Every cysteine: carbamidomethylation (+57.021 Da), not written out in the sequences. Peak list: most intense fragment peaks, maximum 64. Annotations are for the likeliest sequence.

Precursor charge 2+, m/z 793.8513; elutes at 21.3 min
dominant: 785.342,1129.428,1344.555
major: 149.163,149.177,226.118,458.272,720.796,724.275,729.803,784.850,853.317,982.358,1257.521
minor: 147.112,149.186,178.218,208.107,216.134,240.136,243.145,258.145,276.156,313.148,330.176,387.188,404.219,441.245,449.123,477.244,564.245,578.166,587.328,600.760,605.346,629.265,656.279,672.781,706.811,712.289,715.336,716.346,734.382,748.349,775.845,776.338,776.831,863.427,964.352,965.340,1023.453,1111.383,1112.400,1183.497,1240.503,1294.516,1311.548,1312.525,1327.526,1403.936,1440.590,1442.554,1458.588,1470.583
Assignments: y8 (1129.43); prec-NH3++ (785.34); y10 (1344.56); y11++ (729.80); y7 (982.36); prec-H2O++ (784.85); y6 (853.32); y5 (724.28); b4 (458.27); y9 (1257.52); b11++ (720.80); b2-NH3 (226.12); y11 (1458.59); b2 (243.15); y4 (564.25); b5-H2O (587.33); b3 (330.18); b11 (1440.59); y2-H2O (258.15); b7 (863.43); b6 (734.38); y3-NH3 (387.19); y1 (147.11); b10 (1311.55); y2 (276.16); b8 (1023.45); b4-NH3 (441.25); internal SK (216.13); b3-NH3 (313.15); b11-NH3++ (712.29); b9 (1183.50); y10++ (672.78); y7-H2O (964.35); internal ECCQ (578.17); b5 (605.35); y10-NH3 (1327.53); internal NSKF (477.24); y7-NH3 (965.34); y9++ (629.27); y8-NH3 (1112.40); y9-NH3 (1240.50); b10-NH3 (1294.52); b10++ (656.28)
Candidates, best first:
#1 KNSKFEECCQEK	0.99
Molecular formula: C64H103N19O24S2 | Calculated mass: 1585.6865 Da | Precursor error: +1.0 ppm | Explained intensity: 80% | Backbone bonds with an ion: 11 of 11 | Source protein: Vitamin D-binding protein (GC, F6WR51) | Position in protein: 308-319 | Taxon: Macaca mulatta | Measured neutral mass: 1585.688 Da

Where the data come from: The specimen is from Macaca mulatta. Sample details: material: depleted plasma; health: cortical injury of primary motor cortex; time: 14 days after injury (before second infusion). Enzyme used for proteolysis: trypsin. Measured on Orbitrap Fusion Lumos (HCD).